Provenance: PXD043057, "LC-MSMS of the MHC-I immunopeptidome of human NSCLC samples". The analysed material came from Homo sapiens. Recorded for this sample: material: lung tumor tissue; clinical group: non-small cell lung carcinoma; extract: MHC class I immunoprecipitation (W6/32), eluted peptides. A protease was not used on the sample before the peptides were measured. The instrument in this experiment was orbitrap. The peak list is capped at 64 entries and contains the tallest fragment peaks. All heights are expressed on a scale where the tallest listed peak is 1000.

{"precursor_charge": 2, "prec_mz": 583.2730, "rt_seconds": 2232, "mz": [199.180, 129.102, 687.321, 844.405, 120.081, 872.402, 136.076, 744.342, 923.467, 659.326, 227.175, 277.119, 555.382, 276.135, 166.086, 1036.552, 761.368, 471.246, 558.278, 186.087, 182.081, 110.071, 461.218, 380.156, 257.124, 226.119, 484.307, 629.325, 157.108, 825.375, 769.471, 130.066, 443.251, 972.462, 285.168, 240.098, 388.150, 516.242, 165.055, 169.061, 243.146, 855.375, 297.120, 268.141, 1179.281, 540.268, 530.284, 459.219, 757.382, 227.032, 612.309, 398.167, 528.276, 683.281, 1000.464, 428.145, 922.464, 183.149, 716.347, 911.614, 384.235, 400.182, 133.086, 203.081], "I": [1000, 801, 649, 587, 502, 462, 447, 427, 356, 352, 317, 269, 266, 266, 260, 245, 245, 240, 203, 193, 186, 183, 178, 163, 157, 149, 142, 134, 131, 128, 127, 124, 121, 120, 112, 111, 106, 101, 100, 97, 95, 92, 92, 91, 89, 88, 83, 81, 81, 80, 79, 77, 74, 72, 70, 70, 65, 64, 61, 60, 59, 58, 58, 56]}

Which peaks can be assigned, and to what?
y1 166.086, b2 285.168, b3 471.246, b4 558.278, b5 687.321, b6 744.342, b7 872.402, b8 1000.464, y2-18 276.135, y2-17 277.119, y4-18 461.218, b2-17 268.141, b4-18 540.268, b7-17 855.375, a3 443.251, a4 530.284, a5 659.326, a6 716.347, a7 844.405, a8 972.462, immonium F 120.081

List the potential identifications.
RQWSEGQQF, probability 0.99

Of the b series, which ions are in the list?
b2, b3, b4, b5, b6, b7 and b8.

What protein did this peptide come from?
Protein AF-10 (MLLT10, P55197), residues 722 to 730.

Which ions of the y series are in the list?
y1.

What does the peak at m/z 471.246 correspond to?
m/z 471.246 corresponds to b3, i.e. the first 3 residues (RQW), charge 1+.